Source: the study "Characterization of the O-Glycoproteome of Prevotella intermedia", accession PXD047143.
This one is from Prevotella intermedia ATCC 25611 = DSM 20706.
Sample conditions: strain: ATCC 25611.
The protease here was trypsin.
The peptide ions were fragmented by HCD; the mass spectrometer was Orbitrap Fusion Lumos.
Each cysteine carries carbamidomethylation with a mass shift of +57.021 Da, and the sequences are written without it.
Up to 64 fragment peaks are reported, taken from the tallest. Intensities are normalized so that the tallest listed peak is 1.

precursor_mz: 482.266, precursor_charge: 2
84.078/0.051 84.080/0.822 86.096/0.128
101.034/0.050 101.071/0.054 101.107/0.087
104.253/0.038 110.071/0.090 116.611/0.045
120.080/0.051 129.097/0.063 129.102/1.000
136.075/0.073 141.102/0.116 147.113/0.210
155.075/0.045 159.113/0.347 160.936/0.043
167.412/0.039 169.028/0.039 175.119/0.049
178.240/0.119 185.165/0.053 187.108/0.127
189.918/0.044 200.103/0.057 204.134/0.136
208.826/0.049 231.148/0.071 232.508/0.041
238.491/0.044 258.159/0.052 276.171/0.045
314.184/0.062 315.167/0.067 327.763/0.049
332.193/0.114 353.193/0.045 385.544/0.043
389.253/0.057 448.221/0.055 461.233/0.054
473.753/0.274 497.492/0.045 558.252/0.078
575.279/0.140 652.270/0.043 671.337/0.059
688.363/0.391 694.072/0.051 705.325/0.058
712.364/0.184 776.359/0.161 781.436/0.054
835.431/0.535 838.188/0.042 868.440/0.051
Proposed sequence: KFLNEQGK
Reliability: 0.99
Not ruled out: none
Calculated monoisotopic mass: 962.5185 Da
Share of listed intensity explained: 65%
Backbone bonds with an ion: 7 of 7
Measured neutral mass: 962.517 Da
Order not fixed by the main ion series: none
Assignments:
y1: 147.113
y2: 204.134
y3: 332.193
y4: 461.233
y5: 575.279
y6: 688.363
y7: 835.431
b2: 276.171
b3: 389.253
y1-H2O: 129.102
y2-NH3: 187.108
y3-H2O: 314.184
y3-NH3: 315.167
y5-NH3: 558.252
y6-NH3: 671.337
b2-H2O: 258.159
a1: 101.107
parent-NH3^2+: 473.753
imm. K-NH3: 84.080
imm. L/I: 86.096
imm. Q: 101.071
imm. F: 120.080